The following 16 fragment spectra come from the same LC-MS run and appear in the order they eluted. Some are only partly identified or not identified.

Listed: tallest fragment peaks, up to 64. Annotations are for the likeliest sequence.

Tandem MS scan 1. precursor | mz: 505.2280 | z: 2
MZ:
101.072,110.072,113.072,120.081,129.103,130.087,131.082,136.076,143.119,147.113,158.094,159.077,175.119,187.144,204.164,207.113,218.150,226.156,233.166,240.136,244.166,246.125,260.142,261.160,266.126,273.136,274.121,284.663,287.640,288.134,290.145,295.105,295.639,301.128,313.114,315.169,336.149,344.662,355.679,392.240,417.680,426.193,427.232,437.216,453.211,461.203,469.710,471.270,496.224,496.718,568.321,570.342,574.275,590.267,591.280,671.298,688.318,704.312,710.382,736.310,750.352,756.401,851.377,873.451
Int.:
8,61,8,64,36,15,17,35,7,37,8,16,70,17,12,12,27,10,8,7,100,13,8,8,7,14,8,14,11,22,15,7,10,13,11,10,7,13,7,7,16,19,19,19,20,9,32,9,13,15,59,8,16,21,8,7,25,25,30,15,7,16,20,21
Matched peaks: 110.072: imm(H); 120.081: imm(F); 131.082: a2+; 158.094: y1-NH3+; 159.077: b2+; 175.119: y1+; 288.134: b3-H2O+; 290.145: y2+; 295.639: y4++; 417.680: y6-NH3++; 426.193: y6++; 437.216: y3+; 461.203: y7-NH3++; 469.710: y7++; 496.224: precursor-H2O++; 496.718: precursor-NH3++; 590.267: y4+; 704.312: y5+; 851.377: y6+
Peptide call: ASFNH(+15.99)FDR, tentative
Precursor neutral mass: 1008.441 Da

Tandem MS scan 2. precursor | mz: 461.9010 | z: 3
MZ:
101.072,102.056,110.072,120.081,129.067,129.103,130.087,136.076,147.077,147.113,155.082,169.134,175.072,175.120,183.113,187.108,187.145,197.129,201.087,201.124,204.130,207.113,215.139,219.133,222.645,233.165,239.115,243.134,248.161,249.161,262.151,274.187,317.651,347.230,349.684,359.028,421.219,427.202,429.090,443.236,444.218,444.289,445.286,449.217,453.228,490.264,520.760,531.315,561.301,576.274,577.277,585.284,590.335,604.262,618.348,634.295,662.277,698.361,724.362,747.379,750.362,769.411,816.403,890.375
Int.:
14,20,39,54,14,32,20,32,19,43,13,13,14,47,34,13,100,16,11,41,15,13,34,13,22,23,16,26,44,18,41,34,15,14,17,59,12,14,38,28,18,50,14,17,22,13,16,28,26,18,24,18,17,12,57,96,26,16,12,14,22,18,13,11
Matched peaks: 102.056: imm(E); 110.072: imm(H); 175.120: y1+; 187.145: a2+; 197.129: b2-H2O+; 215.139: b2+; 349.684: y6++; 520.760: y10++; 561.301: y5+; 576.274: y11-H2O++; 585.284: y11++; 698.361: y6+
Peptide call: TIEAEAAHGT(+27.99)VTR, doubtful; else TIEAEAAHGTVT(+27.99)R, doubtful
The fragments leave the site open.
Precursor neutral mass: 1382.681 Da

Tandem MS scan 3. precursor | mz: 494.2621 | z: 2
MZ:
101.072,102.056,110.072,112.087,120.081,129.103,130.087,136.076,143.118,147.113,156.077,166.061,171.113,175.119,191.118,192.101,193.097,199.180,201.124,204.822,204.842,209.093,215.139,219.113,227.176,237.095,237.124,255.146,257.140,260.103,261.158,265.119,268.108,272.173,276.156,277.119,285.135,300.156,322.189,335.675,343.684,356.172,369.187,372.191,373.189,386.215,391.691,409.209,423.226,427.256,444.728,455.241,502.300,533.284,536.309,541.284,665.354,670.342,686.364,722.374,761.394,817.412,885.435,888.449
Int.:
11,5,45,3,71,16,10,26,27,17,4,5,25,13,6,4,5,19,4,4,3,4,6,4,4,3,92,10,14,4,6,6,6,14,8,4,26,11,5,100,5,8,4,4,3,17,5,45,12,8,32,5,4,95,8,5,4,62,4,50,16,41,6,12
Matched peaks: 110.072: imm(H); 112.087: imm(R-NH3); 120.081: imm(F); 143.118: a2+; 171.113: b2+; 175.119: y1+; 191.118: internal AF-CO; 219.113: internal AF; 255.146: y2-NH3+; 257.140: internal FH-CO; 272.173: y2+; 285.135: internal FH; 335.675: y5++; 356.172: internal AFH; 369.187: y3-NH3+; 386.215: y3+; 409.209: y6++; 444.728: y7++; 455.241: b4+; 533.284: y4+; 670.342: y5+; 817.412: y6+; 888.449: y7+
Peptide call: VAFHFNPR, confident
PTMs: none | Precursor mass error: +1.0 ppm | Intensity explained: 62% | Precursor neutral mass: 986.510 Da

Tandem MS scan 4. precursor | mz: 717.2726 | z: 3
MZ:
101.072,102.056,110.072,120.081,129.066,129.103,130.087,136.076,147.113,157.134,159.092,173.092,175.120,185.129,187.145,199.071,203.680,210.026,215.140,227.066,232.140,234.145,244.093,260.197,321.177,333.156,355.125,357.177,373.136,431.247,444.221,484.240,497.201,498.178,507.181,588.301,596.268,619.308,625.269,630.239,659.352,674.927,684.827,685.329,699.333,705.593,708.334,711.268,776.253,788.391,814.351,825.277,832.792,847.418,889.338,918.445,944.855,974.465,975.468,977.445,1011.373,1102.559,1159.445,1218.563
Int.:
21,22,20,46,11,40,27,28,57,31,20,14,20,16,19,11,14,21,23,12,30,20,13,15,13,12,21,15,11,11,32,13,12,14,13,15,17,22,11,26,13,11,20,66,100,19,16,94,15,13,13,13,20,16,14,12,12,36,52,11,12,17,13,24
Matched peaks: 101.072: imm(Q); 102.056: a1+; 129.103: y1-H2O+; 130.087: y1-NH3+; 136.076: imm(Y); 147.113: y1+; 227.066: b2-H2O+; 234.145: y2+; 321.177: y3+; 355.125: b3-H2O+; 357.177: internal DQL; 373.136: b3+; 484.240: y4+; 711.268: precursor-H2O+++; 776.253: y12++; 814.351: y7+; 832.792: y13++; 889.338: y14++; 944.855: y15-NH3++
Peptide call: EDQLLC(+57.02)TDC(+57.02)YSNEYSSK + a calcium ion in place of two protons (+37.947 Da) (site open), fairly confident
Protein's organism: Homo sapiens | Precursor neutral mass: 2148.796 Da

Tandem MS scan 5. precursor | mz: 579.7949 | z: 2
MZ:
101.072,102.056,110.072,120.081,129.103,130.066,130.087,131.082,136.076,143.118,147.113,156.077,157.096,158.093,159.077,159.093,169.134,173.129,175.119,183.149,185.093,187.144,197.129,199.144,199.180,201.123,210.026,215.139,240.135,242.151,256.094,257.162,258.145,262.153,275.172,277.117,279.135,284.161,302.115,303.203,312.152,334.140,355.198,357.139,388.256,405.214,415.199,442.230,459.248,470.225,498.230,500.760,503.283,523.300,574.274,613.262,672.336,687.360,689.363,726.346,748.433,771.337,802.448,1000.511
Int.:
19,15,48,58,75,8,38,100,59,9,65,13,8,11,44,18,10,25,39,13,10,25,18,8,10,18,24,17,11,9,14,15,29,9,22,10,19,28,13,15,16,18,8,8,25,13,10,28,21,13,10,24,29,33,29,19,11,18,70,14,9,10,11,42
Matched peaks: 101.072: imm(Q); 129.103: y1-H2O+; 130.087: y1-NH3+; 131.082: a2+; 147.113: y1+; 159.077: b2+; 159.093: imm(W); 256.094: b3+; 257.162: y2-H2O+; 258.145: y2-NH3+; 275.172: y2+; 357.139: b4+; 388.256: y3+; 415.199: internal LWD; 442.230: a5+; 470.225: b5+; 500.760: y8++; 503.283: y4+; 672.336: y5-NH3+; 689.363: y5+; 771.337: b7+; 802.448: y6+; 1000.511: y8+
Peptide call: SAD(-18.01)TLWDIQK, leaning; else SADT(-18.01)LWDIQK, doubtful
The fragments leave the site open.
Protein's organism: Homo sapiens | Precursor neutral mass: 1157.575 Da

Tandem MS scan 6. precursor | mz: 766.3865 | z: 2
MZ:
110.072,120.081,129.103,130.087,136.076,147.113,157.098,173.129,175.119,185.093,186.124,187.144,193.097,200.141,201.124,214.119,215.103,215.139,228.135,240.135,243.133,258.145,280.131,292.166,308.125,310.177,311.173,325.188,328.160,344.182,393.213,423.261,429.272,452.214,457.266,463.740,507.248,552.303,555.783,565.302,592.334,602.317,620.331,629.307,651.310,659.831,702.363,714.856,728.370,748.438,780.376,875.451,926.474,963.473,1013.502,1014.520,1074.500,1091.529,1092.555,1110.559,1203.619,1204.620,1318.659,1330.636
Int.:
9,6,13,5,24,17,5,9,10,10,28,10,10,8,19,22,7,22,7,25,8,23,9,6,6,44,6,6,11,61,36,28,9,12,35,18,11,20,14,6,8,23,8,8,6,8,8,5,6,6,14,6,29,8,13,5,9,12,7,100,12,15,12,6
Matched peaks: 110.072: imm(H); 120.081: imm(F); 129.103: y1-H2O+; 130.087: y1-NH3+; 147.113: y1+; 186.124: a2+; 214.119: b2+; 328.160: b3+; 452.214: y3+; 565.302: y4+; 651.310: y10-NH3++; 659.831: y10++; 702.363: y5+; 963.473: y7+; 1074.500: y8-NH3+; 1091.529: y8+; 1204.620: y9+; 1318.659: y10+
Peptide call: NVNIQNFHISW(+31.99)K, fairly confident
PTMs: dioxidation on W11 | Precursor mass error: +0.3 ppm | Intensity explained: 22% | Protein's organism: Homo sapiens | Precursor neutral mass: 1530.758 Da

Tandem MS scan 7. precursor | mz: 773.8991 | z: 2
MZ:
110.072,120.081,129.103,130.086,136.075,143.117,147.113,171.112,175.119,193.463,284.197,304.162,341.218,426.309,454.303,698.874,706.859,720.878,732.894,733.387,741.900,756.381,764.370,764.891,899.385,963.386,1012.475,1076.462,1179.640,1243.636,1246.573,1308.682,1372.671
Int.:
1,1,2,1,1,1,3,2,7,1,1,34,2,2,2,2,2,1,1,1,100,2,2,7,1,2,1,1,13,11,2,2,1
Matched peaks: 143.117: a2+; 171.112: b2+; 175.119: y1+; 284.197: b3+; 304.162: y2+; 341.218: b4+; 426.309: a5+; 454.303: b5+; 741.900: precursor-CH4SO++; 764.891: precursor-H2O++; 963.386: y7-NH3+; 1076.462: y8-NH3+; 1179.640: b11-CH4SO+; 1243.636: b11+; 1246.573: y10-NH3+; 1308.682: b12-CH4SO+; 1372.671: b12+
Peptide call: GLLGLLEEM(+15.99)RDER, confident
PTMs: oxidation on M9 | Precursor mass error: +1.0 ppm | Intensity explained: 89% | Precursor neutral mass: 1545.784 Da

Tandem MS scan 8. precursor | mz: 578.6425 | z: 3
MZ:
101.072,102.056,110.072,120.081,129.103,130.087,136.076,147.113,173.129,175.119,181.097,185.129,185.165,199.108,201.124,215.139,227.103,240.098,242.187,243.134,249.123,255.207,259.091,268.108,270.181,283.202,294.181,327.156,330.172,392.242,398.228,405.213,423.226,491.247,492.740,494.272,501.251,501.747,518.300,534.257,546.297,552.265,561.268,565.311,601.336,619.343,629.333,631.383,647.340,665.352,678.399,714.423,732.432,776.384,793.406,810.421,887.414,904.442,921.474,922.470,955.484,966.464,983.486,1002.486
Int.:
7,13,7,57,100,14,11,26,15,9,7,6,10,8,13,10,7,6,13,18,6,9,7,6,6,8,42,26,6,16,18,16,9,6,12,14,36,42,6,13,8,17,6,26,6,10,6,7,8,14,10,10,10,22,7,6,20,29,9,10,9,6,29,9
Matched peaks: 102.056: imm(E); 120.081: imm(F); 129.103: y1-H2O+; 130.087: y1-NH3+; 147.113: y1+; 242.187: b2+; 294.181: y2+; 405.213: y3-H2O+; 423.226: y3+; 492.740: y8-H2O++; 501.747: y8++; 518.300: internal KIEF; 534.257: y4-H2O+; 552.265: y4+; 631.383: b5+; 647.340: y5-H2O+; 665.352: y5+; 714.423: b6-H2O+; 732.432: b6+; 776.384: y6+; 887.414: y7-H2O+; 1002.486: y8+
Peptide call: IKIEFTPEQ(-17.03)IEEFK, doubtful
Precursor neutral mass: 1732.906 Da

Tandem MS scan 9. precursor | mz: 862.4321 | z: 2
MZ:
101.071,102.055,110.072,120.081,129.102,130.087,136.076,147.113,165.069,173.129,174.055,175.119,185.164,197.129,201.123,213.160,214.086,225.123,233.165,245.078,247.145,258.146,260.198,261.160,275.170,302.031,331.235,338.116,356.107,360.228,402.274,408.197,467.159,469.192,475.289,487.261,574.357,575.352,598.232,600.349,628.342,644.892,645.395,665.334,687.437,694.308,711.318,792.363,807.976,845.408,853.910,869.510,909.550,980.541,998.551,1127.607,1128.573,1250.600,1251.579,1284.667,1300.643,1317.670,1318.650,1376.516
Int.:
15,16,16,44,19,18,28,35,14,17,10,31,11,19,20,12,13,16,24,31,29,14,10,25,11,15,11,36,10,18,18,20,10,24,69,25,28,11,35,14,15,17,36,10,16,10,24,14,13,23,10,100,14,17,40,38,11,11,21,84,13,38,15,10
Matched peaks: 101.071: imm(Q); 102.055: imm(E); 120.081: imm(F); 129.102: y1-H2O+; 130.087: y1-NH3+; 147.113: y1+; 233.165: a2+; 260.198: y2+; 261.160: b2+; 331.235: y3+; 402.274: y4+; 408.197: b3+; 869.510: y8+; 980.541: y9-H2O+; 998.551: y9+; 1127.607: y10+
Peptide call: LFM(+15.99)WEEPEIQAALK at M+3, fairly confident
PTMs: oxidation on M3 | Intensity explained: 31% | Protein's organism: Homo sapiens | Precursor neutral mass: 1722.850 Da (M+3 peak)

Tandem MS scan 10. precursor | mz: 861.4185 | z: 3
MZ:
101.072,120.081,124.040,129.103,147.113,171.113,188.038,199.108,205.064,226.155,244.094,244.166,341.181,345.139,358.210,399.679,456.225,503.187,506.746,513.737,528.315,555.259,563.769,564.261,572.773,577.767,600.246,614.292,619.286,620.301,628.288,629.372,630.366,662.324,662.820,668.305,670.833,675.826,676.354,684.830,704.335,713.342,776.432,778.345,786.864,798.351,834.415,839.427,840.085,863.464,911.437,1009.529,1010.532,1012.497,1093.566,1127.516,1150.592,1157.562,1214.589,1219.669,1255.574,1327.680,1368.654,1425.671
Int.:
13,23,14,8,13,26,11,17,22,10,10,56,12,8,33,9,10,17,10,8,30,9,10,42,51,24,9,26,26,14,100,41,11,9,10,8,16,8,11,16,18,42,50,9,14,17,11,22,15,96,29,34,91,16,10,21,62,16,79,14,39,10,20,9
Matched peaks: 101.072: imm(Q); 120.081: imm(F); 129.103: y1-H2O+; 147.113: y1+; 171.113: a2+; 199.108: b2+; 205.064: internal GM(+15.99); 226.155: y2-H2O+; 244.094: internal DQ; 244.166: y2+; 341.181: y3-NH3+; 345.139: internal TDQ; 358.210: y3+; 399.679: b7++; 456.225: b8++; 506.746: b9++; 528.315: y5+; 555.259: b10-H2O++; 564.261: b10++; 619.286: b11-H2O++; 628.288: b11++; 629.372: y6+; 675.826: b12-H2O++; 684.830: b12++; 704.335: b13-H2O++; 713.342: b13++; 776.432: y7+; 778.345: b14-NH3++; 786.864: b14++; 798.351: b7+; 840.085: precursor-CH4SO+++; 863.464: y8+; 911.437: b8+; 1010.532: y9+; 1012.497: b9+; 1093.566: y10-CH4SO+; 1127.516: b10+; 1150.592: y11-CH4SO+; 1157.562: y10+; 1214.589: y11+; 1255.574: b11+; 1327.680: y12+; 1368.654: b12+; 1425.671: b13+
Peptide call: TPGTW(+3.99)NHITDQIGM(+15.99)FSFTGLNPK, fairly confident
PTMs: oxidation to kynurenine on W5 and oxidation on M14 | Precursor mass error: +2.5 ppm | Intensity explained: 79% | Protein's organism: Homo sapiens | Precursor neutral mass: 2581.234 Da

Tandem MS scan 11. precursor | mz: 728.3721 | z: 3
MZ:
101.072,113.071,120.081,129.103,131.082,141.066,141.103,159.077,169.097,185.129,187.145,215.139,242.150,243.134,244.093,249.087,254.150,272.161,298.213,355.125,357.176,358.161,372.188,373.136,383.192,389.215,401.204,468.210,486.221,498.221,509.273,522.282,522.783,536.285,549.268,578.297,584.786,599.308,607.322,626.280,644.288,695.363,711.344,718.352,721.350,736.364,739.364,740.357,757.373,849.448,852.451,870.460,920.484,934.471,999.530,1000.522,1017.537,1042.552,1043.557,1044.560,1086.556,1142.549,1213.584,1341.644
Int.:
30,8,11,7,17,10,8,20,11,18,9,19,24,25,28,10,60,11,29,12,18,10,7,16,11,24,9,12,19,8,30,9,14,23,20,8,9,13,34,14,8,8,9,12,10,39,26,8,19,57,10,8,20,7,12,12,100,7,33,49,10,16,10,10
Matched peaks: 101.072: imm(Q); 120.081: imm(F); 129.103: y1-H2O+; 131.082: a2+; 141.066: b2-H2O+; 141.103: internal PA-CO; 159.077: b2+; 169.097: internal PA; 185.129: internal AL; 187.145: internal TL-CO; 215.139: internal TL; 242.150: internal QI; 243.134: internal LE; 244.093: internal DQ; 254.150: b3-H2O+; 272.161: b3+; 355.125: internal EDQ-H2O; 357.176: internal DQI; 358.161: internal LED; 372.188: y4-NH3+; 373.136: internal EDQ; 383.192: b4-H2O+; 389.215: y4+; 401.204: b4+; 486.221: internal LEDQ; 498.221: b5-H2O+; 509.273: y10++; 536.285: y5+; 549.268: y11-NH3++; 584.786: y12-NH3++; 607.322: y6+; 626.280: b6-H2O+; 644.288: b6+; 718.352: y7-H2O+; 736.364: y7+; 739.364: b7-H2O+; 757.373: b7+; 849.448: y8+; 852.451: b8-H2O+; 870.460: b8+; 920.484: y9+; 999.530: y10-H2O+; 1017.537: y10+
Peptide call: GTLEDQIIQAN(-17.03)PALEAFGNAK, tentative; else GTLEDQIIQ(-17.03)ANPALEAFGNAK, doubtful
The fragments leave the site open.
Precursor neutral mass: 2182.094 Da

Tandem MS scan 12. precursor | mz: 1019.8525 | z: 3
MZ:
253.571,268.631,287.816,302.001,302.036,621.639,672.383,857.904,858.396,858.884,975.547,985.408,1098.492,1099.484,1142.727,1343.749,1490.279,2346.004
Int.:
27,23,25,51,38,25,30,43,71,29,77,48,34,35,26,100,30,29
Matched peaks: 672.383: y12++; 857.904: b15++; 975.547: y8+; 985.408: b9+; 1098.492: b10+; 1343.749: y12+
Peptide call: HLEGM(+15.99)SDQAIM(+15.99)ELNLPTGIPIVYELNK, tentative
Precursor neutral mass: 3056.536 Da

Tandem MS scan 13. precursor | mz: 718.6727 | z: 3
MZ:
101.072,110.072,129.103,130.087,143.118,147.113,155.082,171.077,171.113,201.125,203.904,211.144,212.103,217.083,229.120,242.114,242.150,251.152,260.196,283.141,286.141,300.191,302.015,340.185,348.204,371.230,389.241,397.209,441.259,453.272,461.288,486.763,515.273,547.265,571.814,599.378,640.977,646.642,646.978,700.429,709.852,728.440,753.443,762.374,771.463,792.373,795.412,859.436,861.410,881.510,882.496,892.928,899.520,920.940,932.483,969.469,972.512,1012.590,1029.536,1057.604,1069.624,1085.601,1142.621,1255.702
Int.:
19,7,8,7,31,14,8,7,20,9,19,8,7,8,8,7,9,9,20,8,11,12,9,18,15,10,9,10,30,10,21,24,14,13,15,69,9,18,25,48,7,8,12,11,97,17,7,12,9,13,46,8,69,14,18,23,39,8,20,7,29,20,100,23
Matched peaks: 101.072: imm(Q); 217.083: b2+; 286.141: a3+; 792.373: y13++; 861.410: y7+; 920.940: y16++; 969.469: y17++
Peptide call: TDPGSIFDLDPLEDNIQSR plus a sodium ion in place of a proton (+21.982 Da), site not determined, doubtful
Precursor neutral mass: 2152.996 Da

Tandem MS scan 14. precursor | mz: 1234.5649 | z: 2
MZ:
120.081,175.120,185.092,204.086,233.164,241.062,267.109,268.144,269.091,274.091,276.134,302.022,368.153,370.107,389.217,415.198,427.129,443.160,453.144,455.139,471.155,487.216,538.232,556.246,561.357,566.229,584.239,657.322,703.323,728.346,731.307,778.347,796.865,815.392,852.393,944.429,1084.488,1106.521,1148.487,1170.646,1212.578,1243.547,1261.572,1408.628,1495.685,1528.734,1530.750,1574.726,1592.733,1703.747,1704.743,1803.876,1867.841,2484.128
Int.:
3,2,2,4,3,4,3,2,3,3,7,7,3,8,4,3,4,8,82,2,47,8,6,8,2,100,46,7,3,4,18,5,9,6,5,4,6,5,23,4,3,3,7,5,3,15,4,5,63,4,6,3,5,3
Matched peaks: 120.081: imm(F); 368.153: internal HET; 389.217: internal LFQ; 487.216: y4+; 657.322: y6+; 728.346: y7+; 796.865: y15++; 815.392: y8+; 852.393: y16-NH3++; 944.429: y9+; 1084.488: y11-CH4SO+; 1148.487: y11+; 1243.547: y12-H2O+; 1261.572: y12+; 1408.628: y13+; 1495.685: y14+; 1528.734: y15-CH4SO+; 1574.726: y15-H2O+; 1592.733: y15+; 1703.747: y16-NH3+; 1704.743: y16-NH3+ M+1; 1867.841: y17+
Peptide call: C(+57.02)PETLFQPSFIGM(+15.99)ESAGIHETT, confident
PTMs: carbamidomethylation on C1 and oxidation on M13 | Precursor mass error: +4.7 ppm | Intensity explained: 33% | Precursor neutral mass: 2467.115 Da

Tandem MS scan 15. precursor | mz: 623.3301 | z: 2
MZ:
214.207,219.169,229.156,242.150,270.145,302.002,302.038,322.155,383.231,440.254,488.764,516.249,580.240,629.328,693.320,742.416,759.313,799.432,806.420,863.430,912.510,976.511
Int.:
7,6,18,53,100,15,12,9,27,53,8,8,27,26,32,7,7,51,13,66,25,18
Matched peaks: 242.150: a3+; 270.145: b3+; 322.155: y2+; 383.231: b4+; 440.254: b5+; 488.764: y8++; 580.240: y4+; 629.328: y5-CH4SO+; 693.320: y5+; 742.416: y6-CH4SO+; 799.432: y7-CH4SO+; 806.420: y6+; 863.430: y7+; 976.511: y8+
Peptide call: (+27.99)-AGLLGLLEEM(+15.99)R, fairly confident
PTMs: formylation on the N-terminus and oxidation on M10 | Precursor mass error: +1.7 ppm | Intensity explained: 83% | Precursor neutral mass: 1244.646 Da

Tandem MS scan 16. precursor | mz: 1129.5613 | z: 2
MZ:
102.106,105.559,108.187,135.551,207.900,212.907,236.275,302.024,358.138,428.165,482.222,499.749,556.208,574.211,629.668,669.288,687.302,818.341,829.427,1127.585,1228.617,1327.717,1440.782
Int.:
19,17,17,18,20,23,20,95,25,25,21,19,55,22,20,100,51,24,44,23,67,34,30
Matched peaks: 358.138: b3+; 482.222: y4+; 556.208: b5-H2O+; 574.211: b5+; 669.288: b6-H2O+; 687.302: b6+; 818.341: b7+; 829.427: y7+; 1127.585: y10+; 1228.617: y11+; 1327.717: y12+; 1440.782: y13+
Peptide call: LM(+15.99)N(-17.03)ESLMLVTALNPHIGYDK, tentative
Precursor neutral mass: 2257.108 Da

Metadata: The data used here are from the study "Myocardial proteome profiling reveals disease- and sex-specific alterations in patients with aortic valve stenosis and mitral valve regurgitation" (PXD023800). The sample material stems from Homo sapiens. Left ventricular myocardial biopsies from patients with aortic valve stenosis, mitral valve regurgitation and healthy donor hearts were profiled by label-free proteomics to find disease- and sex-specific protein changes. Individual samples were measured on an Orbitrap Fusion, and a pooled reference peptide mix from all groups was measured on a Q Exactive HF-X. Cleavage enzyme: trypsin. Fragmentation was done with HCD.